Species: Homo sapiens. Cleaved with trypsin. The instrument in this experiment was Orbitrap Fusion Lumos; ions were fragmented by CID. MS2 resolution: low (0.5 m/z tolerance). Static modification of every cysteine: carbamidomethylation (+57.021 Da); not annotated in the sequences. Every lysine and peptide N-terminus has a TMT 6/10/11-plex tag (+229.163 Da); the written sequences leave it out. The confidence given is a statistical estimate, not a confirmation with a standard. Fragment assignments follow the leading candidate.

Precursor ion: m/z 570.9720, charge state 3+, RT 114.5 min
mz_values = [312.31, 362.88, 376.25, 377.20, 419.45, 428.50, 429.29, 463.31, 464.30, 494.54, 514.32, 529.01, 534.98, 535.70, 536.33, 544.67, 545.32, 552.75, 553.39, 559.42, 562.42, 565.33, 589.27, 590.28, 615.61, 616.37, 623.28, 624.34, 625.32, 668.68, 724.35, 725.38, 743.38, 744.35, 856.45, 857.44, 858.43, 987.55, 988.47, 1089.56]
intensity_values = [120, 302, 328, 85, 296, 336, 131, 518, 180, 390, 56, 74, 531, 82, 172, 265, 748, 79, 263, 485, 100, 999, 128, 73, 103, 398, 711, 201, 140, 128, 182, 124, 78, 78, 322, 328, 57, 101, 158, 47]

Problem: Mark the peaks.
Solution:
y3++: 312.31
y4++: 362.88
y1: 376.25
y1 isotope: 377.20
y5++ or b6++: 428.50
y2: 463.31
y2 isotope: 464.30
b7++: 494.54
b8-H2O++: 535.70
b8++: 544.67
y8-H2O++: 552.75
p-H2O+++: 565.33
b3: 589.27
y3: 623.28
y3 isotope: 624.34
b10++: 668.68
y4: 724.35
b5: 743.38
b6: 856.45
b7: 987.55

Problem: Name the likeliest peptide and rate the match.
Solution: MLDPGLMTCSK
Probability correct: 99%
Competing matches: -

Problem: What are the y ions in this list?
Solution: y1, y2, y3 and y4.

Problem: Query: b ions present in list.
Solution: b3, b5, b6, b7, b8 and b10.

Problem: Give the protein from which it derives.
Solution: CCAAT/enhancer-binding protein zeta (CEBPZ, Q03701), residues 552 to 562.

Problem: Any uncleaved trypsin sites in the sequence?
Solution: Zero missed sites.